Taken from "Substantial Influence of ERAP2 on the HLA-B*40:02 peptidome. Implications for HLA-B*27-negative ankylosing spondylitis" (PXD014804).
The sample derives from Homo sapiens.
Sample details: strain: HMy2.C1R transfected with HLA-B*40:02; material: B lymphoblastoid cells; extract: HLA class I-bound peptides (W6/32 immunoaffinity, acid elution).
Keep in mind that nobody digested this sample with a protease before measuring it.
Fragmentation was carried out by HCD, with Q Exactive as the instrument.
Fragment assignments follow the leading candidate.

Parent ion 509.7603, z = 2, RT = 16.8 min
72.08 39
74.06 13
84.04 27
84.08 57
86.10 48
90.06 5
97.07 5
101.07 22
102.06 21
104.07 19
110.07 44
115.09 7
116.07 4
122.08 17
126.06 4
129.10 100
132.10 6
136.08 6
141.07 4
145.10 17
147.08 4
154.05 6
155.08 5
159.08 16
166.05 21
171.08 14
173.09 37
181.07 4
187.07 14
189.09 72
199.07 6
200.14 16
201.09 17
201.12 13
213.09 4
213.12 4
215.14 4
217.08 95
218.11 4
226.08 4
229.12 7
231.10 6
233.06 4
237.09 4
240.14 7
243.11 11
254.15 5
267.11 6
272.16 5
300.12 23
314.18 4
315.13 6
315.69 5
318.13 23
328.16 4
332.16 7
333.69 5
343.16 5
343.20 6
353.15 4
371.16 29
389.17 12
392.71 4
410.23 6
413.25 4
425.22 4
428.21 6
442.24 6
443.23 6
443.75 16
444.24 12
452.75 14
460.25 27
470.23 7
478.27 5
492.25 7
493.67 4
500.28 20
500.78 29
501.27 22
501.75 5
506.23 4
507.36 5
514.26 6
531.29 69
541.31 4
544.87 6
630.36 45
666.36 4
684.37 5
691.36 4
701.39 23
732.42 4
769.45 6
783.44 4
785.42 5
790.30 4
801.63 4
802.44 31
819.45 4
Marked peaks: imm V = 72.08; imm T = 74.06; imm E-H2O = 84.04; imm K-NH3 = 84.08; y1 = 90.06; imm Q = 101.07; imm E = 102.06; a2 = 189.09; b2-H2O = 199.07; y2-NH3 = 201.09; b2 = 217.08; y2 = 218.11; internal TAV-H2O = 254.15; internal TAV = 272.16; b3-H2O = 300.12; internal AKN = 314.18; y3-NH3 = 315.13; y6(2+) = 315.69; b3 = 318.13; y3 = 332.16; internal TAVA = 343.20; b4-H2O = 371.16; b4 = 389.17; internal VAKN = 413.25; y4-NH3 = 443.23; y4 = 460.25; b5-H2O = 470.23; y5-NH3 = 514.26; y5 = 531.29; y6 = 630.36; y7-NH3 = 684.37; y7 = 701.39; y8-NH3 = 785.42; y8 = 802.44
Peptide candidates:
1) SETAVAKNQA | secure
Molecular formula: C41H71N13O17; Precursor error: -3.0 ppm; Explained intensity: 50%; Bond coverage: 8 of 9; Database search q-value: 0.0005; Source protein: ATP-citrate synthase (ACLY, P53396); Residues: 769-778; Measured neutral mass: 1017.506 Da